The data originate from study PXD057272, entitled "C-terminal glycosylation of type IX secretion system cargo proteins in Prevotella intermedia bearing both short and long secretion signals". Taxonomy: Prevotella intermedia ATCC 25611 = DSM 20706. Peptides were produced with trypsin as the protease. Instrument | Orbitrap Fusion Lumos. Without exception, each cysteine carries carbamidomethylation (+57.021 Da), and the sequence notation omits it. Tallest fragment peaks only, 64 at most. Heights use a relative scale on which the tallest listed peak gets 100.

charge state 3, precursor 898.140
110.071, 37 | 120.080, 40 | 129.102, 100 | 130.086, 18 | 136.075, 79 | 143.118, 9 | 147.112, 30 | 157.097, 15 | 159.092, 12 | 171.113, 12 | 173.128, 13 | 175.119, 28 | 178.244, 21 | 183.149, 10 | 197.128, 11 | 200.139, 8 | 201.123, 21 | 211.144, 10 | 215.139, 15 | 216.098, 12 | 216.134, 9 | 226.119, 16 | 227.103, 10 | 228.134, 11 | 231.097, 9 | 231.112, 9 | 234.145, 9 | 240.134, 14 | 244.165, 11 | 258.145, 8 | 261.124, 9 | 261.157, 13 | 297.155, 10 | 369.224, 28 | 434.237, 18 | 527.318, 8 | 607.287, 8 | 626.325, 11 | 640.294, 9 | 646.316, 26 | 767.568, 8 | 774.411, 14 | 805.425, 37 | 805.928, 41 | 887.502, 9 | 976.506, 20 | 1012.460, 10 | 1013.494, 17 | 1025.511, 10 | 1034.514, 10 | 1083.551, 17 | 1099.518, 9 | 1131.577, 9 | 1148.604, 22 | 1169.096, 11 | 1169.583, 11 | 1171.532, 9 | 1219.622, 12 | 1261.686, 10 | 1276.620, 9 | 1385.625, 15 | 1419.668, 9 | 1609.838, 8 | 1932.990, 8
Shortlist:
  GVVTGIVDGGIDPNHINFLKPDGTTR | good, 85%
  something else | speculative, 15%
PTMs: none | Share of listed intensity explained: 45% | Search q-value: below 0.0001 | Neutral mass: 2691.398 Da | Order not fixed by the main ion series: G1-V2, V3-I6, V7-D8, G9-D12, P13-H15, N17-F18, P21-D22, G23-T25
Ions assigned: 129.102 = a(2)+; 805.928 = y(14)++ isotope; 120.080 = imm F; 110.071 = imm H; 805.425 = y(14)++; 175.119 = y(1)+; 646.316 = y(6)+; 1148.604 = y(10)+; 976.506 = y(18)++; 434.237 = y(4)+; 157.097 = b(2)+; 240.134 = int(VTG-H2O); 774.411 = y(7)+; 228.134 = int(GGI); 1261.686 = y(11)+; 1025.511 = y(19)-NH3++; 887.502 = y(8)+; 1131.577 = y(10)-NH3+; 527.318 = b(6)+; 258.145 = int(VTG); 1609.838 = y(14)+